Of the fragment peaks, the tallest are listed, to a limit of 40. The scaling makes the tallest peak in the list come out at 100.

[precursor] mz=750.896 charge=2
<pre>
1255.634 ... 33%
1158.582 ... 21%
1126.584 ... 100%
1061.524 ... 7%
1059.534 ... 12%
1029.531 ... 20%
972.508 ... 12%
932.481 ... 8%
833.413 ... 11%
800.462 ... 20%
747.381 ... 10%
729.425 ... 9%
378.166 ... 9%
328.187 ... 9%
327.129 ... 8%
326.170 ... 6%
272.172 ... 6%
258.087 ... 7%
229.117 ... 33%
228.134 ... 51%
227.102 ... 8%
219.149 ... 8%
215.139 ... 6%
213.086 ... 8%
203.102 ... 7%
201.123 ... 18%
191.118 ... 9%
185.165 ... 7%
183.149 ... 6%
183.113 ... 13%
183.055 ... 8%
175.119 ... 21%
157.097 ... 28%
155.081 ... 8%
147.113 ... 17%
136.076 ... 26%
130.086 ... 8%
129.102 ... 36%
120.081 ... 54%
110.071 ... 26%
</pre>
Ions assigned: 175.119 y1 | 272.172 y2 | 729.425 y7 | 800.462 y8 | 972.508 y10 | 1029.531 y11 | 1126.584 y12 | 157.097 b2 | 228.134 b3 | 1255.634 y13-H2O | 129.102 a2 | 155.081 internal PG | 183.113 internal SI-H2O | 201.123 internal SI | 327.129 internal PGGD | 120.081 imm F
Leading candidate: GVAFPGGDAGSILSPR - secure, 99%
PTMs: none | Formula: C66H105N19O21 | Matched intensity: 61% | Cleavages seen: 9 of 15 | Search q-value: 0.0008 | Measured neutral mass: 1499.777 Da

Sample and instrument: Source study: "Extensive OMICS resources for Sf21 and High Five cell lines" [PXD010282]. Organisms in this study: Spodoptera frugiperda and Trichoplusia ni. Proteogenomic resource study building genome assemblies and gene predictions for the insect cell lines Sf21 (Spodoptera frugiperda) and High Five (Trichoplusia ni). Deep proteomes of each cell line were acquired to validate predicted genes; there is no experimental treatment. Conditions of this sample: strain: Sf21; material: cells; extract: tryptic peptides, high pH reversed-phase prefractionated; method: MaxQuant Andromeda peak list, HCD FTMS. Enzymatic digestion was performed using trypsin. Peaks come from MaxQuant's processed lists, in which most multiply charged fragments are given as 1+.